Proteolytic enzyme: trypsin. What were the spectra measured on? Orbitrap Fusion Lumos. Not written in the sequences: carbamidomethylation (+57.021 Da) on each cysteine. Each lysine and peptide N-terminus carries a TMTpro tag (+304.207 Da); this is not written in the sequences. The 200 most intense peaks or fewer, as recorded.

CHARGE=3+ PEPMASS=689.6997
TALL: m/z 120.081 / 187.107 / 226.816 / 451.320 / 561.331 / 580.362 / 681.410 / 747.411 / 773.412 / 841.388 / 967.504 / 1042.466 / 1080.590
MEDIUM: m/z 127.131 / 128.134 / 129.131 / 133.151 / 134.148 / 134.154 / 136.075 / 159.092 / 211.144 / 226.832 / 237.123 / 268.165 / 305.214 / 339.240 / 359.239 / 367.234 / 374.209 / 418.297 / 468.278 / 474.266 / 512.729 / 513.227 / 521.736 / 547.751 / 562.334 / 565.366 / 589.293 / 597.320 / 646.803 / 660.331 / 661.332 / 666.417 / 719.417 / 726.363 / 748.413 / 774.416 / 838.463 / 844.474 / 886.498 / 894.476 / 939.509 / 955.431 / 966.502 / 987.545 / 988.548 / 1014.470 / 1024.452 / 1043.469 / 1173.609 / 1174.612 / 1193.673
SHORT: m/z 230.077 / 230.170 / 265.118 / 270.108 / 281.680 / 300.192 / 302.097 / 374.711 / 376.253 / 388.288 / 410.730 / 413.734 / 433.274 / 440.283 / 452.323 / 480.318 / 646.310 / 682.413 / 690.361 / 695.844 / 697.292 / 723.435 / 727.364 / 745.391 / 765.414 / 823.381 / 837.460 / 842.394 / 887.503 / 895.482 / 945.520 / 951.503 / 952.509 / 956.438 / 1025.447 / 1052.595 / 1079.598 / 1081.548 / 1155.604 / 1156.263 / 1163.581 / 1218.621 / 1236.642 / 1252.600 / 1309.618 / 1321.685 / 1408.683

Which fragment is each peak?
y_3 +ALR at 359.239, y_4 +D at 474.266, y_5 +D at 589.293, y_6 +A at 660.331, y_7 +I at 773.412, y_8 +L at 886.498, y_9 +T at 987.545, y_11 +GE at 1173.609, b_1 +A at 376.253, b_2 +G at 433.274, b_3 +Q at 561.331, b_4 +W at 747.411, b_5 +F at 894.476, b_6 +G at 951.503, y_11-H2O at 1155.604, b_8-H2O at 1163.581, a_4 at 719.417, internal-ADD at 302.097, imm. F at 120.081, imm. W at 159.092, whole tag at 305.214, tag reporter at 127.131, tag reporter at 128.134, tag reporter at 129.131, tag reporter at 133.151, tag reporter at 134.148, tag reporter at 134.154, b_3 isotope at 562.334, y_6 isotope at 661.332, b_4 isotope at 748.413, y_7 isotope at 774.416, y_8 isotope at 887.503, b_5 isotope at 895.482, y_9 isotope at 988.548, y_11 isotope at 1174.612

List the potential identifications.
AGQWFGETLIADDALR - high, 99%
Looks chimeric with: YEEDNSPLGVIGSFTYTEK (4+, m/z 690.11): y_1 at 451.320, y_2 at 580.362, b_2 at 597.320, y_3 at 681.410, b_3 at 726.363, b_4 at 841.388, y_4 at 844.474, y_5 at 945.520, b_5 at 955.431, b_6 at 1042.466, y_8 at 1236.642, b_8 at 1252.600, b_9 at 1309.618, b_10 at 1408.683